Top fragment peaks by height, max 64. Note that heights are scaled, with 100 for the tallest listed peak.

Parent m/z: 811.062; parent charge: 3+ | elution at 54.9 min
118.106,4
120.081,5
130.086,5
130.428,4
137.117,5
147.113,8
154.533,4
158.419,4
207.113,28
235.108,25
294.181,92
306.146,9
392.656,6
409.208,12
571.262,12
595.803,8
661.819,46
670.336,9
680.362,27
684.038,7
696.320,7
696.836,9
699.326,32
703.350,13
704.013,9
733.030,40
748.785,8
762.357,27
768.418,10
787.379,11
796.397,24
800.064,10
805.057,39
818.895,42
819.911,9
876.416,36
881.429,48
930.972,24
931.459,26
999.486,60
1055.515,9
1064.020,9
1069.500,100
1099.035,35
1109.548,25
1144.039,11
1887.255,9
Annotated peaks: y1 +K at 147.113, y2 +F at 294.181, y3 +D at 409.208, y6 +GTL at 680.362, y10 at 1109.548, y15++ at 881.429, y16++ +V at 930.972, y17++ +H at 999.486, y19++ +AQ at 1099.035, y19+++ at 733.030, y20+++ +Y at 787.379, b2 +AY at 235.108, b3 +A at 306.146, b5 +QH at 571.262, b6 +V at 670.336, b11++ at 661.819, b13++ +SN at 762.357, b14++ +L at 818.895, b15++ +D at 876.416, b19++ at 1069.500, y1-NH3 at 130.086, a2 at 207.113, parent-H2O+++ at 805.057, imm(F) at 120.081
ID: AYAQHVFRSFDSNLDGTLDFK, 0.99
Mods: none | Explained intensity: 76% | Backbone bonds with an ion: 13 of 20 | Observed mass: 2430.164 Da

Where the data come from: The biological material was derived from Homo sapiens. Proteolysis: trypsin. Dissociation method: HCD.